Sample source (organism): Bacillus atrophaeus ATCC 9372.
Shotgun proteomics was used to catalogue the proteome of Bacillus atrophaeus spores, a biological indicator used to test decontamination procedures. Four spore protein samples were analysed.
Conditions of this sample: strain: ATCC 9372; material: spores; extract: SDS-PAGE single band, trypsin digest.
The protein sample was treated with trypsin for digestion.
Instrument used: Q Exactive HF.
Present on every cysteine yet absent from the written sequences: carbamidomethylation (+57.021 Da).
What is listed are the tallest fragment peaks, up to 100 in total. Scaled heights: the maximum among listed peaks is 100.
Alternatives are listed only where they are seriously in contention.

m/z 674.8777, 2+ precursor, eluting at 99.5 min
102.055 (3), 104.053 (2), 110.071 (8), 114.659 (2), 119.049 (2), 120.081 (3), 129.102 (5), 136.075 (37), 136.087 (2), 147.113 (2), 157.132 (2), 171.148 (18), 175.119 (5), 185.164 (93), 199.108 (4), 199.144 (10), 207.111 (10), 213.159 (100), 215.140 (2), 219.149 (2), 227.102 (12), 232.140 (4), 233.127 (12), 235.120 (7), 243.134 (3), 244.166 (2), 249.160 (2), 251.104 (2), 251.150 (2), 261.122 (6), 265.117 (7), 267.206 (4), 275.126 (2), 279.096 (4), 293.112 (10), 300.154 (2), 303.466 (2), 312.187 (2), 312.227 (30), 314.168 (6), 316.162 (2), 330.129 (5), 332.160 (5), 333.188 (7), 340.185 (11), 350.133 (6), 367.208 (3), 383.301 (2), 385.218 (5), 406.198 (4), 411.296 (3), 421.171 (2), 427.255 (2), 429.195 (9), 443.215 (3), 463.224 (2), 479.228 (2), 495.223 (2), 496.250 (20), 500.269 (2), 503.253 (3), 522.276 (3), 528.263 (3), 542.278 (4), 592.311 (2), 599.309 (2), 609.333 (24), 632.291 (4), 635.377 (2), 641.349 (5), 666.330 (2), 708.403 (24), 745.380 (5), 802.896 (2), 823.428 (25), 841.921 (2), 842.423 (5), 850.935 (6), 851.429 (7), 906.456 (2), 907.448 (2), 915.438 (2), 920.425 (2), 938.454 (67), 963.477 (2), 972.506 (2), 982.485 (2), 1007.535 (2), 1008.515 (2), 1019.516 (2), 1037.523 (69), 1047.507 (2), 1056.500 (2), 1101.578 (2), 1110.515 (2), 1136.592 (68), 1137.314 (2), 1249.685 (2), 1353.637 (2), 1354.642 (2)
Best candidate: VIVVDDVLYTGR
Estimated confidence: confident, 99%
Molecular formula: C61H101N15O19 | Calculated monoisotopic mass: 1347.7398 Da | Precursor error: +0.8 ppm | Bond coverage: 11 of 11 | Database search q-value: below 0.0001 | Order not fixed by the main ion series: none
Peak assignments: 175.119 (y1 +R), 232.140 (y2 +G), 333.188 (y3 +T), 496.250 (y4 +Y), 609.333 (y5 +L), 708.403 (y6 +V), 823.428 (y7 +D), 938.454 (y8 +D), 1037.523 (y9 +V), 1136.592 (y10 +V), 1249.685 (y11 +I), 213.159 (b2 +VI), 312.227 (b3 +V), 411.296 (b4 +V), 641.349 (b6 +DD), 316.162 (y3-17), 479.228 (y4-17), 592.311 (y5-17), 1019.516 (y9-18), 185.164 (a2), 383.301 (a4), 171.148 (int. VV-28), 199.144 (int. VV), 265.117 (int. YT), 314.168 (int. VVD), 330.129 (int. VDD), 427.255 (int. IVVD), 429.195 (int. VVDD), 443.215 (int. DDVL), 136.075 (imm Y)